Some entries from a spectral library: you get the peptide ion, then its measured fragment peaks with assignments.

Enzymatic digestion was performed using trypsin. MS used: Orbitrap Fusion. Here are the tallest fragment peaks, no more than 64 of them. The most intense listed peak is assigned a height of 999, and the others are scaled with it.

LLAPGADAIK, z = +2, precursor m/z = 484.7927
-----
101.071 / 22
102.055 / 18
110.071 / 29
120.080 / 64
129.102 / 203 y1-18
130.086 / 43 y1-17
136.075 / 111
141.102 / 41 internal AP-28
144.102 / 25
147.112 / 99 y1
155.081 / 18 internal PG
157.133 / 54 internal LA-28
169.096 / 45 internal AP
173.128 / 24
173.450 / 144
175.118 / 63
185.129 / 23 internal LA
187.144 / 97
196.072 / 24
199.180 / 999 a2
201.123 / 19
207.111 / 17
215.139 / 38
219.149 / 20
226.119 / 36 internal APG
227.175 / 993 b2
237.123 / 51
260.196 / 29 y2
298.212 / 155 b3
310.175 / 19
331.234 / 142 y3
336.189 / 774 y7^2
341.145 / 80 internal PGAD
371.708 / 202 y8^2
412.182 / 149 internal PGADA
414.245 / 25
430.278 / 27
433.239 / 29
446.260 / 96 y4
479.255 / 21
480.268 / 17
482.409 / 16
497.271 / 45
500.282 / 33
517.297 / 47 y5
525.266 / 114 internal PGADAI
526.283 / 18
543.278 / 38
568.308 / 17
574.318 / 239 y6
596.306 / 57
597.300 / 25
611.321 / 20
614.311 / 16
618.350 / 25
618.851 / 72
630.389 / 34
653.360 / 45 y7-18
671.370 / 929 y7
702.396 / 31
703.403 / 48
724.397 / 69 y8-18
742.407 / 706 y8
855.490 / 69 y9
-----
Certainty: very high, 99%

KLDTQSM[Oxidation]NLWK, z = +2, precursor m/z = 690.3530
-----
129.102 / 741 y1-18
130.086 / 87 y1-17
147.112 / 190 y1
159.091 / 202 immonium W
197.164 / 64
224.175 / 38 b2-18
225.158 / 42 b2-17
242.186 / 131 b2
244.165 / 80
298.154 / 27
316.165 / 35 y2-17
333.192 / 310 y2
339.203 / 29 b3-18
357.213 / 145 b3
371.229 / 28
446.277 / 35 y3
458.263 / 26 b4
467.718 / 59 b8^2
510.259 / 30
524.261 / 63 b9^2
560.318 / 42 y4
586.317 / 50 b5
617.300 / 41 b10^2
622.839 / 27
635.841 / 27
636.841 / 39
641.327 / 30
649.347 / 59
649.843 / 150
652.343 / 70
652.677 / 75
653.013 / 32
658.354 / 999 parent-64^2
672.837 / 36
673.336 / 65
681.346 / 107 parent-18^2
681.844 / 325 parent-17^2
700.362 / 24
707.351 / 38 y5
730.386 / 61 y6-64
785.419 / 40
794.385 / 111 y6
820.391 / 30 b7
821.411 / 25
849.443 / 131
871.437 / 23
904.963 / 26
905.448 / 66
913.964 / 302
922.446 / 63 y7
934.426 / 122 b8
959.492 / 89 y8-64
983.512 / 104 b9-64
1019.516 / 30 a9
1023.493 / 167 y8
1030.491 / 45 b9-17
1047.512 / 213 b9
1074.518 / 140 y9-64
1138.519 / 262 y9
1169.590 / 44 b10-64
1187.599 / 95 y10-64
1205.597 / 25 a10
1233.591 / 101 b10
1251.600 / 138 y10
-----
Certainty: very high, 99%